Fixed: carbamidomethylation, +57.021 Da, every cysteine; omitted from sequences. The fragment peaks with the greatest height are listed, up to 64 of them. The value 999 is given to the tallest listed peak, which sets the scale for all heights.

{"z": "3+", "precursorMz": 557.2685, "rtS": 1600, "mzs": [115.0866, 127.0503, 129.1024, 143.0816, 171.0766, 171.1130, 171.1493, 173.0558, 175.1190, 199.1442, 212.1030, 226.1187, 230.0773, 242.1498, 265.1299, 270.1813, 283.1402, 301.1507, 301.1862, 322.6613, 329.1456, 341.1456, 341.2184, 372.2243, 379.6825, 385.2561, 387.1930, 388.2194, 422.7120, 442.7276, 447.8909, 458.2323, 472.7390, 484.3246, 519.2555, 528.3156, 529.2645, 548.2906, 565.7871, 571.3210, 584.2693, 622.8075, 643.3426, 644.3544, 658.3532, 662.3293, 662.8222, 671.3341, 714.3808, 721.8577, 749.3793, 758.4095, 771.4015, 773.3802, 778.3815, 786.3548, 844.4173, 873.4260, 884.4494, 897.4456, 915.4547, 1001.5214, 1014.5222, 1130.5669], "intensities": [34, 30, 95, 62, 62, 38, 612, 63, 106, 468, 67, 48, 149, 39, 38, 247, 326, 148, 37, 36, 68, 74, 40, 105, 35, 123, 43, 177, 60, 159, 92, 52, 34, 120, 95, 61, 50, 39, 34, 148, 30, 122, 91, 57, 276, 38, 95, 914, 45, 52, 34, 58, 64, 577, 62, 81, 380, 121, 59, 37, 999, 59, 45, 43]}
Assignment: GDGVPNEKDNCPLVR, very high, 99%
Intensity explained: 26%
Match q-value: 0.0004
Protein match: Cartilage oligomeric matrix protein (COMP, P49747)
Position in protein: 318-332
Taxon: Homo sapiens
Order not fixed by the main ion series: G1-D2, D9-N10, P12-V14
Peak labels: 175.1190: y1, 484.3246: y4, 644.3544: y5, 873.4260: y7, 1001.5214: y8, 1130.5669: y9, 565.7871: y9(2+), 622.8075: y10(2+), 671.3341: y11(2+), 749.3793: y13(2+), 173.0558: b2, 230.0773: b3, 329.1456: b4, 662.3293: y11-H2O(2+), 662.8222: y11-NH3(2+), 301.1507: a4, 341.1456: int PNE, 584.2693: int PNEKD

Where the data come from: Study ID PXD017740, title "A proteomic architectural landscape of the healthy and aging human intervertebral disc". In terms of species, the sample is from Homo sapiens. Spatial proteomics of human lumbar intervertebral discs from a young and an aged cadaver, sampling 11 locations (outer and inner annulus fibrosus, nucleus pulposus and transition zone) across three disc levels to build a reference proteome and describe age-related changes. Sample conditions: material: intervertebral disc; extract: 4M guanidine hydrochloride extract, tryptic peptides; fraction: high pH reversed-phase fraction 2. Enzyme used for proteolysis: trypsin. Setup: Orbitrap Fusion Lumos, HCD.